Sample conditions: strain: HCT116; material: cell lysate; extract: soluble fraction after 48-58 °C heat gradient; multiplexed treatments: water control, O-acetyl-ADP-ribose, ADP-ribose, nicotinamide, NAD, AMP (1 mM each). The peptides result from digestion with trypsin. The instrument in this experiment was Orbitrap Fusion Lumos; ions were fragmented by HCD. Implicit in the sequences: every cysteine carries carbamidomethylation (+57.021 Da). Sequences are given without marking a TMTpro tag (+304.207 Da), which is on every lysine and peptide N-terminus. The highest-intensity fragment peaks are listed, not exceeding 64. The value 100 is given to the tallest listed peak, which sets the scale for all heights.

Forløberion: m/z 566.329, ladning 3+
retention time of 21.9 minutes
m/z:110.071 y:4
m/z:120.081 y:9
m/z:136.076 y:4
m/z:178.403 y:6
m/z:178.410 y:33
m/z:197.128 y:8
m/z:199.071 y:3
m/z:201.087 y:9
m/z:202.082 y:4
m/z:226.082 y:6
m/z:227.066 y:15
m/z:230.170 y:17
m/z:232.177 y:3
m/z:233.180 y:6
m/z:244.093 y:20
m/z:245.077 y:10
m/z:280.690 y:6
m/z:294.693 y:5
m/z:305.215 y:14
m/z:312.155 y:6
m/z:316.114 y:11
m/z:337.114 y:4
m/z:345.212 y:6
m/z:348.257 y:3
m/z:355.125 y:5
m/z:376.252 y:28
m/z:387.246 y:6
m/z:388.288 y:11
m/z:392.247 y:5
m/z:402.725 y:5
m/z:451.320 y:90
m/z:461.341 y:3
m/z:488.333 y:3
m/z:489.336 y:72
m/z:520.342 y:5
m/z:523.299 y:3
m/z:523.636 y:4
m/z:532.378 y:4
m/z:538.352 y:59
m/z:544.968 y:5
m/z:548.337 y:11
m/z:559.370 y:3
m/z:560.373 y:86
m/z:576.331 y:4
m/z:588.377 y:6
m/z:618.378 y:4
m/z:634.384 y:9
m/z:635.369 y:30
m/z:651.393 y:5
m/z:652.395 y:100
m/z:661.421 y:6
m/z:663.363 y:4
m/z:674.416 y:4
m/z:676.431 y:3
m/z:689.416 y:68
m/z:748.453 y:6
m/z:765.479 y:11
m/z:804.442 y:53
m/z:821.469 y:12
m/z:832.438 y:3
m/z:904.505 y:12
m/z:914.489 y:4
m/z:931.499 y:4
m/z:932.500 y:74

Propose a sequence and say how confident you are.
ALAEDQINSK (0.99)

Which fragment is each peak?
652.395 → y3
451.320 → y1
560.373 → b3
932.500 → b6
489.336 → b2
689.416 → b4
538.352 → y2
804.442 → b5
635.369 → y3-NH3
376.252 → b1
244.093 → internal DQ
227.066 → internal ED-H2O
305.215 → whole tag
904.505 → a6
316.114 → internal AED
765.479 → y4
245.077 → internal ED
634.384 → y3-H2O
201.087 → internal AE
748.453 → y4-NH3
661.421 → a4
520.342 → y2-H2O
914.489 → b6-H2O
532.378 → a3
202.082 → internal NS
348.257 → a1
461.341 → a2